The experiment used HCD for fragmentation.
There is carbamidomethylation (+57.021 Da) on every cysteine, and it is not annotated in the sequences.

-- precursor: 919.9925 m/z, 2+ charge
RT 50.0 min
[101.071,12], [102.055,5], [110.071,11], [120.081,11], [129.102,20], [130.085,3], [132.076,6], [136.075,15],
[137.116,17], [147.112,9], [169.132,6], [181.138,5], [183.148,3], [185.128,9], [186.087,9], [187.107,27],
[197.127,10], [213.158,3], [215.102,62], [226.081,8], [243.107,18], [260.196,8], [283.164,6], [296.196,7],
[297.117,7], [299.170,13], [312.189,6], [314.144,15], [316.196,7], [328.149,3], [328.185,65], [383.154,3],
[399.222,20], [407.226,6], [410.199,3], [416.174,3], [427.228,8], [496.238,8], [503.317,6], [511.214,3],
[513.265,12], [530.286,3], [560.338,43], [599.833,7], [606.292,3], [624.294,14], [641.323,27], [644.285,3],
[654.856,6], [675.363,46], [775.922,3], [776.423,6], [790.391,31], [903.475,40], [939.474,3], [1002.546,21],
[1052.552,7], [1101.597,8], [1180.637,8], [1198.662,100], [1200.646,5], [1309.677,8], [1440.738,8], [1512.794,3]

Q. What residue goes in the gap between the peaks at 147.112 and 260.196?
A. The gap amounts to 113.084; the matching residue is leucine or isoleucine (L/I) at residue mass 113.084.

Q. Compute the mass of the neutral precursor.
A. Result 1837.970 Da; calc: (m/z − 1.00728) × 2.

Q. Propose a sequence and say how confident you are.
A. DVIANQPVVIDN(deam)GSGVIK (0.99)

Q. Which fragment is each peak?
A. {"1198.66": "y(12)", "328.19": "b(3)", "215.10": "b(2)", "675.36": "y(7)", "560.34": "y(6)", "903.48": "y(9)", "790.39": "y(8)", "187.11": "a(2)", "641.32": "b(6)", "1002.55": "y(10)", "399.22": "b(4)", "129.10": "y(1)-H2O", "243.11": "NQ internal", "314.14": "ANQ internal", "624.29": "b(6)-NH3", "299.17": "IAN internal", "101.07": "imm Q", "513.27": "b(5)", "197.13": "PV internal", "185.13": "IA internal", "186.09": "AN internal", "147.11": "y(1)", "260.20": "y(2)", "496.24": "b(5)-NH3", "427.23": "IANQ internal", "599.83": "y(12) 2+", "296.20": "PVV internal", "654.86": "y(13)-H2O 2+", "169.13": "PV-CO internal", "503.32": "y(5)", "213.16": "VI internal", "130.09": "y(1)-NH3"}

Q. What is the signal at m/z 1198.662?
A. The peak at m/z 1198.662 is the ion y(12), which here means the last 12 residues (PVVIDNGSGVIK), charge 1+.

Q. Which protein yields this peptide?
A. Alpha-centractin (ACTR1A, P61163), residues 5 to 22.